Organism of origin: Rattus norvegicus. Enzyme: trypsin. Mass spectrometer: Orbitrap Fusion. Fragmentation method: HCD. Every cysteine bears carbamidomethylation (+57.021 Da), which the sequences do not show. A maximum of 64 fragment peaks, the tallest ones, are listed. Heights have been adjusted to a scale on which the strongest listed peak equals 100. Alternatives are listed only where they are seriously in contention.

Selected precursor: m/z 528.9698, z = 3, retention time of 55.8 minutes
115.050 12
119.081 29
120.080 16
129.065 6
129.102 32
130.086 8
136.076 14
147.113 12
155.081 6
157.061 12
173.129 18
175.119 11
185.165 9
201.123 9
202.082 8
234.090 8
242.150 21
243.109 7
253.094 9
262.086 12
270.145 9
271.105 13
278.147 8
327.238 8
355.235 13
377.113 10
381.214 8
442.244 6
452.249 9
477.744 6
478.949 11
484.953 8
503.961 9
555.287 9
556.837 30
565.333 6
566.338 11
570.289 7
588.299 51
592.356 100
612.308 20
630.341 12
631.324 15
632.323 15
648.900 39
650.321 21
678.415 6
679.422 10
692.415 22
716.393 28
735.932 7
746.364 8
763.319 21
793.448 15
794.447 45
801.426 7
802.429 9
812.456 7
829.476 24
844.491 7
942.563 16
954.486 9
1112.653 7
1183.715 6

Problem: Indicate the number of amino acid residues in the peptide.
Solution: Number of residues: 16.

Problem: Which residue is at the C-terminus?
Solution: Lysine, written K.

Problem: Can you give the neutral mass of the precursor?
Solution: 1583.888 Da, the result of (m/z minus 1.00728) times 3.

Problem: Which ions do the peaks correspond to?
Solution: y1 at 147.11 | y5 at 588.30 | y6 at 716.39 | y7 at 829.48 | y8 at 942.56 | y10++ at 556.84 | y11 at 1183.72 | y11++ at 592.36 | y12++ at 648.90 | y13++ at 692.42 | y14++ at 735.93 | b2 at 115.05 | b3 at 202.08 | y1-H2O at 129.10 | y1-NH3 at 130.09 | y5-H2O at 570.29 | y7-NH3 at 812.46 | b4-H2O at 271.11 | internal AG at 129.07 | internal SI-CO at 173.13 | internal SI at 201.12 | internal IAG at 242.15 | internal IAGL at 355.24

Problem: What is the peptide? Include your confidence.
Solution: GGSSIAGLLLKPTNEK (confidence 99%)
Likely co-fragmented peptide: TCDILASFK, charge 2, m/z 527.76; its peaks: b2 at 262.09 | b3 at 377.11 | y3 at 381.21 | y4 at 452.25 | y5 at 565.33 | y6 at 678.42 | y7 at 793.45